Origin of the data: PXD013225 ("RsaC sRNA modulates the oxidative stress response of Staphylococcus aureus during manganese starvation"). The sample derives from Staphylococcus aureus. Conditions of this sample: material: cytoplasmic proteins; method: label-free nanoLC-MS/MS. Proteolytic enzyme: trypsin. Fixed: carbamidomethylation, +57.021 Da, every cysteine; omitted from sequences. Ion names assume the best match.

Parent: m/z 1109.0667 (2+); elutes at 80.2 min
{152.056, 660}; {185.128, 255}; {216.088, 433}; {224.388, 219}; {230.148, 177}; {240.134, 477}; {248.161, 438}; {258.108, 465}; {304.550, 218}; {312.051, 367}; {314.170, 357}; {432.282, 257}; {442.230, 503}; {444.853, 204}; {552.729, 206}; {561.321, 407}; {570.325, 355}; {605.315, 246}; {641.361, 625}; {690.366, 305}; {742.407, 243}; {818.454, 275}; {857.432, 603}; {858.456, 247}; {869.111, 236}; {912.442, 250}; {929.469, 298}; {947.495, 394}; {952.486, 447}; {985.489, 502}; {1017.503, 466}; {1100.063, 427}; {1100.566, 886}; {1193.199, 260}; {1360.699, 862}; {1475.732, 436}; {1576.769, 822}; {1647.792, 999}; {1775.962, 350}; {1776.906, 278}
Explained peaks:
- 248.161: y2
- 432.282: y4
- 561.321: y5
- 690.366: y6
- 818.454: y7
- 947.495: y8
- 1360.699: y12
- 1475.732: y13
- 1576.769: y14
- 1647.792: y15
- 952.486: y17++
- 185.128: b2
- 314.170: b3
- 442.230: b4
- 570.325: b5
- 641.361: b6
- 742.407: b7
- 857.432: b8
- 985.489: b18++
- 230.148: y2-H2O
- 1100.063: parent-H2O++
- 1100.566: parent-NH3++
- 258.108: int EQ
Shortlist: {"LAEQKATDAENVEKEEAITK": "99%"}
Formula: C93H157N25O37; Cleavages seen: 13 of 19; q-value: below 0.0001; Source protein: Trigger factor (tig, P66934); Protein's organism: Staphylococcus aureus; Neutral mass: 2216.119 Da; Stretches of unproven order: L1-A2, A9-V12, A17-I18, T19-K20